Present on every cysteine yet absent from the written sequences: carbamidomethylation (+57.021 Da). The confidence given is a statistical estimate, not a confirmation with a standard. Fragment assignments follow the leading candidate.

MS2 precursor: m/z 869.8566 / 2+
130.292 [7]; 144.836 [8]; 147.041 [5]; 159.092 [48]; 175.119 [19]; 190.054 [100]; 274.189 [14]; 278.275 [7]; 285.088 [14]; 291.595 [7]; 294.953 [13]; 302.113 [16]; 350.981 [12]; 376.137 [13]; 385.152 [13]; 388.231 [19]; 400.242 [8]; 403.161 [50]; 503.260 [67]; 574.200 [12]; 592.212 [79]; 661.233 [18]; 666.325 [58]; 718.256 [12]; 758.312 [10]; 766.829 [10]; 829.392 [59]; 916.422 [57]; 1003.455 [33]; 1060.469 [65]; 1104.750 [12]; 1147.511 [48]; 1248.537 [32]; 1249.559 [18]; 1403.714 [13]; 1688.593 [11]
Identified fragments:
- y1 +R, 175.119
- y2 +V, 274.189
- y3 +N, 388.231
- y4 +D, 503.260
- y5 +Y, 666.325
- y6 +Y, 829.392
- y7 +S, 916.422
- y8 +S, 1003.455
- y9 +G, 1060.469
- y10 +S, 1147.511
- y11 +T, 1248.537
- b1 +(+42.01)-M(+15.99), 190.054
- b2 +W, 376.137
- b4 +DT, 592.212
- y13-NH3^2, 766.829
- b4-H2O, 574.200
- b5-H2O, 661.233
- b6-H2O, 718.256
- int WD, 302.113
- int WDT-H2O, 385.152
- int WDT, 403.161
- W immonium, 159.092
Peptide: (+42.01)-M(+15.99)WDTSGSSYYDNVR 0.99
Mods: acetylation on the N-terminus and oxidation on M1 | Chemical formula: C74H103N19O28S | Calculated monoisotopic mass: 1737.6941 Da | Mass error: +2.6 ppm | Matched intensity: 85% | Cleavages seen: 13 of 13 | Species: Homo sapiens | Precursor neutral mass: 1737.699 Da

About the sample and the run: In terms of species, the sample is from Homo sapiens. Fragmentation | HCD.